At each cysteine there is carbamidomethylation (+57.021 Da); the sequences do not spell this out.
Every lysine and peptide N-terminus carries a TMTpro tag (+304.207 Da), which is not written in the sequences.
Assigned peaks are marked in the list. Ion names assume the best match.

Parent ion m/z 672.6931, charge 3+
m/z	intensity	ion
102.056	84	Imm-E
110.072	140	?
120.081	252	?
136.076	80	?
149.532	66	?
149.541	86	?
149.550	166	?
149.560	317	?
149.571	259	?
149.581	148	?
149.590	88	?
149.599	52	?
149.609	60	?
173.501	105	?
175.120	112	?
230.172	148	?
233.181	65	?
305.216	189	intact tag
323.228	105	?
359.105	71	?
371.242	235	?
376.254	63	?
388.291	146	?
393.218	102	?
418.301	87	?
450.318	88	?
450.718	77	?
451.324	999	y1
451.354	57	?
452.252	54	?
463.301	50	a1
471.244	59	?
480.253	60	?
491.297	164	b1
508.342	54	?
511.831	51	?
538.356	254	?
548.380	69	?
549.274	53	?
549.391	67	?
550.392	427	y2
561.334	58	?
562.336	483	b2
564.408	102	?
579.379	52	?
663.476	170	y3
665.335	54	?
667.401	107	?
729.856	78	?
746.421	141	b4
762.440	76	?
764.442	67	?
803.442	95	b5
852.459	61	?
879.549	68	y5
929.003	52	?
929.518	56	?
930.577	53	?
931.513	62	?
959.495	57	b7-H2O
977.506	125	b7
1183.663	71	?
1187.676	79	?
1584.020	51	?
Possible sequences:
1. WAPSGSSCSELVK	99%
Modifications: only the fixed ones
Formula: C76[13C]14H144N18[15N]4O27S
Calculated monoisotopic mass: 2015.0643 Da
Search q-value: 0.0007
From protein: Serine/threonine-protein kinase VRK2 (Vrk2, Q8BN21)
Residues: 278-290
Organism: Mus musculus
Residues the ladder does not order: P3-S4, S9-E10

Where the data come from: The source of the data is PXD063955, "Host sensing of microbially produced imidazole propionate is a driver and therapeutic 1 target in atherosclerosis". The sample originates from Mus musculus. The proteins underwent trypsin digestion. Fragmentation was carried out by HCD, with Orbitrap Fusion as the instrument.